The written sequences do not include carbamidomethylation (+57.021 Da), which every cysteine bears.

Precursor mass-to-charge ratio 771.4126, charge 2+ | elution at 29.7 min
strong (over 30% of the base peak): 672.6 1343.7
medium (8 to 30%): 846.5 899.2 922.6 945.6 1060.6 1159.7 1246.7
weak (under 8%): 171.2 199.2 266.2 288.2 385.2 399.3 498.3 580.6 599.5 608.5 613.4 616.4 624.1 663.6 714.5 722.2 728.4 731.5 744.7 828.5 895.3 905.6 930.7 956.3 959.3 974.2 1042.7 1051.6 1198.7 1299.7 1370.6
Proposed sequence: VVPSVDVDDIERAK
Assignment confidence: firm
Elemental formula: C66H112N18O24 | Calculated monoisotopic mass: 1540.8097 Da | Share of listed intensity explained: 71% | Cleavages seen: 9 of 13 | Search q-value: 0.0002 | Observed mass: 1540.811 Da
Marked peaks:
616.4	y5
731.5	y6
846.5	y7
945.6	y8
1060.6	y9
1159.7	y10
580.6	y10²⁺
1246.7	y11
624.1	y11²⁺
1343.7	y12
672.6	y12²⁺
722.2	y13²⁺
199.2	b2
599.5	y5-NH3
714.5	y6-NH3
828.5	y7-H2O
1042.7	y9-H2O
171.2	a2

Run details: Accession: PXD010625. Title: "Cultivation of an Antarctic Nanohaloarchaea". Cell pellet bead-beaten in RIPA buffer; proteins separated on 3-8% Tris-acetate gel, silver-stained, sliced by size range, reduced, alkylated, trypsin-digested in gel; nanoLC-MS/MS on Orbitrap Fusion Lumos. Sample conditions: run type: fraction series; organism: Candidatus Nanohaloarchaeum antarcticus with Halorubrum lacusprofundi (enrichment co-culture); material: cells (whole cell protein extract); extract: SDS-PAGE gel slice, in-gel trypsin digest; fraction: gel slice 52-95 kDa. Digestion protease: trypsin. Instrument = Orbitrap Fusion Lumos. Fragment masses are of low resolution, good to about 0.5 m/z.